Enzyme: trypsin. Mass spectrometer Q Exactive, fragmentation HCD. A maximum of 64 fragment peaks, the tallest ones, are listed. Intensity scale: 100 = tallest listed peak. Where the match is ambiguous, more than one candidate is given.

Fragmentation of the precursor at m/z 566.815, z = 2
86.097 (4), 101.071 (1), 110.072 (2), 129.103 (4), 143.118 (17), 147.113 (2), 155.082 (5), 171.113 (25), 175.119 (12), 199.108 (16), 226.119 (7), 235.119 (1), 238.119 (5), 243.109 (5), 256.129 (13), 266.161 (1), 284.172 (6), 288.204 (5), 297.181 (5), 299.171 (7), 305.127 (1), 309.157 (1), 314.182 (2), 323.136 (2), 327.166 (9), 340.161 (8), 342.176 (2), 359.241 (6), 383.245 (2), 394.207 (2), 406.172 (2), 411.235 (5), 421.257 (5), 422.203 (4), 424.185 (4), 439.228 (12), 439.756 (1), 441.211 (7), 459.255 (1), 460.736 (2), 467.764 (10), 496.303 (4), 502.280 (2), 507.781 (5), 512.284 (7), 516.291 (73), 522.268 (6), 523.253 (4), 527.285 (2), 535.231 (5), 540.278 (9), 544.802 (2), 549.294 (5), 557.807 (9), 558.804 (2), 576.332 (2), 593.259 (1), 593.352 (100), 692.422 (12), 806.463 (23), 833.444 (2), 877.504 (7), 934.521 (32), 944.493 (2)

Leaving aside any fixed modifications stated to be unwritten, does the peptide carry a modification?
None to report.

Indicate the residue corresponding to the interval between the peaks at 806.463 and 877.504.
Difference 71.041, in line with alanine (A) (residue mass 71.037).

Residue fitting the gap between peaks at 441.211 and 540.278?
The distance between the peaks is 99.067, which fits the residue mass of valine (V), 99.068.

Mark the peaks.
* 593.35 = y5
* 516.29 = y10 2+
* 934.52 = y9
* 171.11 = a2
* 806.46 = y7
* 199.11 = b2
* 256.13 = b3
* 175.12 = y1
* 439.23 = internal PGANV
* 692.42 = y6
* 467.76 = y9 2+
* 540.28 = b6
* 557.81 = p-H2O 2+
* 327.17 = b4
* 340.16 = internal PGAN
* 441.21 = b5
* 226.12 = internal PGA
* 877.50 = y8
* 299.17 = a4
* 512.28 = a6
* 522.27 = b6-H2O
* 359.24 = y3
* 243.11 = internal GAN
* 155.08 = internal PG
* 288.20 = y2
* 507.78 = y10-NH3 2+
* 238.12 = b3-H2O
* 297.18 = y5 2+
* 496.30 = y4
* 86.10 = imm(L/I)
* 424.19 = b5-NH3
* 523.25 = b6-NH3
* 110.07 = imm(H)
* 342.18 = internal GANV
* 309.16 = b4-H2O
* 235.12 = internal PH
* 459.26 = y9-NH3 2+

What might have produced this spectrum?
TPGANVPHALR (99%)

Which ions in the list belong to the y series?
y1, y2, y3, y4, y5, y6, y7, y8, y9 and y10.

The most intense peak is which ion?
mz=593.352; ion=y5; description=the last 5 residues (PHALR), charge 1+